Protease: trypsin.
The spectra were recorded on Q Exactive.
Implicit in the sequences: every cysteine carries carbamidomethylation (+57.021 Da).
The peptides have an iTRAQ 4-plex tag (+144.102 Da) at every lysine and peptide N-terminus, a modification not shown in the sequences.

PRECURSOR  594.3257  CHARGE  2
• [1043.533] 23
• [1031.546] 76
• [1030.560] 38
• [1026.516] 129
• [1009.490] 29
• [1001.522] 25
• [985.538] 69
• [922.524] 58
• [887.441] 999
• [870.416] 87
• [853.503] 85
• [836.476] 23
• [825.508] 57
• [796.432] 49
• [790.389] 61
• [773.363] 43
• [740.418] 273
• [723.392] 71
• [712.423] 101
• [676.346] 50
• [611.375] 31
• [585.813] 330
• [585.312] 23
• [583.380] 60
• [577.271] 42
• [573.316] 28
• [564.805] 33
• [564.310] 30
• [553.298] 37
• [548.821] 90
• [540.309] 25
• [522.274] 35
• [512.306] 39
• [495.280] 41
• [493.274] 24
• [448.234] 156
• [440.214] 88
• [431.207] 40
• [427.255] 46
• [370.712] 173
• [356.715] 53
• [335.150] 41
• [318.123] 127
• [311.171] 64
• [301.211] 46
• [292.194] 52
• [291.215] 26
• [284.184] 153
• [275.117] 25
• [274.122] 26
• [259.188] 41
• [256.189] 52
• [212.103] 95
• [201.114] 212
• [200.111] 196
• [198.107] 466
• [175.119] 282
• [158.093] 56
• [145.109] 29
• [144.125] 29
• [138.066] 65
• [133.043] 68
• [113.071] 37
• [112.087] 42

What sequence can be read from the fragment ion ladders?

With a charge of 2+, the precursor at m/z 594.3257 amounts to 1186.637 Da as a neutral molecule.

Reading from the C-terminal end, the y series starts at water plus a proton (19.018):
y1 175.119: +156.101 = R
y2 335.150: +160.031 = C(+57.02)
y3 448.234: +113.084 = L/I
y4 577.271: +129.037 = E
y5 676.346: +99.075 = V
y6 790.389: +114.043 = N
y7 887.441: +97.052 = P
From the last y ion to the whole peptide (MH+): 300.20 = R with the terminal +144.10

b series from the N-terminal end, starting value H+ (1.007):
b1 301.211: +300.204 = R with the terminal +144.10
b3 512.306: +211.095 = a gap (could be N + P, in either order)
b4 611.375: +99.069 = V
b5 740.418: +129.043 = E
b6 853.503: +113.085 = L/I
Remainder from the last b ion to MH+ minus water: 316.13 = a gap (could be C(+57.02) + R, in either order)

This spectrum was matched to RPNVELCR, which has a computed mass of 1186.636 Da. The mass differences alone cannot distinguish L from I.

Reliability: 0.99
Fragment matches: y1 +R (175.119), y2 +C (335.150), y3 +L (448.234), y4 +E (577.271), y5 +V (676.346), y6 +N (790.389), y7 +P (887.441), b1 +R (301.211), b3 +PN (512.306), b4 +V (611.375), b5 +E (740.418), b5++ (370.712), b6 +L (853.503), b6++ (427.255), y1-NH3 (158.093), y2-NH3 (318.123), y3-NH3 (431.207), y6-NH3 (773.363), y7-NH3 (870.416), b3-NH3 (495.280), b5-NH3 (723.392), b6-NH3 (836.476), a4 (583.380), a5 (712.423), a6 (825.508), prec-NH3++ (585.813), int PN (212.103), int LC (274.122), int PNV (311.171), int PNVE (440.214), int PNVEL (553.298), imm. R-NH3 (112.087), imm. C(cam) (133.043), cleaved tag (145.109)